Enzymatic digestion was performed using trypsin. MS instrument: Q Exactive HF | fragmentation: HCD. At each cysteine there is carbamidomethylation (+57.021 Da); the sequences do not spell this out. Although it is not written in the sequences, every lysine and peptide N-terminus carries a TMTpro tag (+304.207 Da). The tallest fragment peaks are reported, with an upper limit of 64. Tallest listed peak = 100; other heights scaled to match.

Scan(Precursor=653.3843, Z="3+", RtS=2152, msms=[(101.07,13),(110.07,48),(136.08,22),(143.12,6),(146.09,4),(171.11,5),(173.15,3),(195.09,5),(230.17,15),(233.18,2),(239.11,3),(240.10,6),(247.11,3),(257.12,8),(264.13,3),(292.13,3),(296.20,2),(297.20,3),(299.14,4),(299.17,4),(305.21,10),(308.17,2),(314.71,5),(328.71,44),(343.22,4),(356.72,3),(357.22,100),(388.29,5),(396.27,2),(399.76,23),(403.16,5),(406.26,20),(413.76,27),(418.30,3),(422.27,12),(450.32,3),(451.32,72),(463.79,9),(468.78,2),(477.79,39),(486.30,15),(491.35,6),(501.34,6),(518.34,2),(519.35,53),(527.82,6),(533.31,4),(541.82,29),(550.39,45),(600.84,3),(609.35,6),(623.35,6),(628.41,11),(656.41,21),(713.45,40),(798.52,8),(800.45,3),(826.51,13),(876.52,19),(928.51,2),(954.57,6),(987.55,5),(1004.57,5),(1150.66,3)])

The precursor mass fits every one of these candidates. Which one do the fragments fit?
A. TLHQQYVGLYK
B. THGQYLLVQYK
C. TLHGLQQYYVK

Result: C, TLHGLQQYYVK. How many b and y ions match? 5 for A, 2 for B and 16 for C.

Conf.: firm, 99%
Peak annotations: imm. Q 101.07; imm. H 110.07; imm. Y 136.08; internal-GL-CO 143.12; internal-GL 171.11; internal-HG 195.09; internal-QQ 257.12; internal-QY-CO 264.13; internal-QY 292.13; internal-GLQ 299.17; intact tag 305.21; internal-LHG 308.17; b3++ 328.71; b4++ 357.22; b1 406.26; b5++ 413.76; y1 451.32; b6-H2O++ 468.78; b6++ 477.79; a2 491.35; b2-H2O 501.34; b2 519.35; b7-NH3++ 533.31; b7++ 541.82; y2 550.39; b8++ 623.35; a3 628.41; b3 656.41; y3 713.45; a5 798.52; b5 826.51; y4 876.52; b6 954.57; y5-NH3 987.55; y5 1004.57